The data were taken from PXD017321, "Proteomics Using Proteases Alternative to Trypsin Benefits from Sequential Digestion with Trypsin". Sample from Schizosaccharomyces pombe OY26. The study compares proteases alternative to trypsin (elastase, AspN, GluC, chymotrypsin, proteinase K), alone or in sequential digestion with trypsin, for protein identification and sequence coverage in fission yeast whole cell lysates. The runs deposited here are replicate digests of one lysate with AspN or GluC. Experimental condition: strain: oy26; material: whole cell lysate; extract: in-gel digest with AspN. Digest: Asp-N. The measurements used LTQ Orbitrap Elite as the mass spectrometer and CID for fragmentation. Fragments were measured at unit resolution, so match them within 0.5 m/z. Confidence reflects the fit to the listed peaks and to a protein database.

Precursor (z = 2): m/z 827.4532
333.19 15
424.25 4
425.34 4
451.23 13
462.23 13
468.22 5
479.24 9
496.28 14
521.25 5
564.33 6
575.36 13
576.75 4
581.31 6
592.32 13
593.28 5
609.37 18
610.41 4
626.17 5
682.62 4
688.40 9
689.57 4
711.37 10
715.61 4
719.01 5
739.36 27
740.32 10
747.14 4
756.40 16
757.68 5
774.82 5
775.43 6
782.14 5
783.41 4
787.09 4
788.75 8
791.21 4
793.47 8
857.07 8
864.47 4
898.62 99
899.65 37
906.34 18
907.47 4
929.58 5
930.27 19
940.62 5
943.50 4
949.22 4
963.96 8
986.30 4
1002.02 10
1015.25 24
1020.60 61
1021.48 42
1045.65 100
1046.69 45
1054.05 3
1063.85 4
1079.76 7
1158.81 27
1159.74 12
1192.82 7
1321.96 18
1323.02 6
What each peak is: y9 1045.65, y8 898.62, y9 iso1 1046.69, y8 iso1 899.65, y10 1158.81, b6-NH3 739.36, b5 609.37, y11 or b11 1321.96, b6 756.40, b3 or y3 333.19, b4 496.28, y5 575.36, b5-NH3 592.32, y4 462.23, y10 iso1 1159.74, b6-NH3 iso1 740.32, b4-NH3 479.24, y6 688.40, b10 1192.82, b9 1079.76, a5 581.31, a4 468.22, b5-NH3 iso1 593.28, y6 iso1 689.57, b5 iso1 610.41
Proposed peptide: ANFYIFPLLLEARS
How sure: very high
Modifications: none; Formula: C80H120N18O20; Precursor error: -0.5 ppm; Matched intensity: 61%; Bond coverage: 6 of 13; Order not fixed by the main ion series: A1-Y4, P7-L8, E11-S14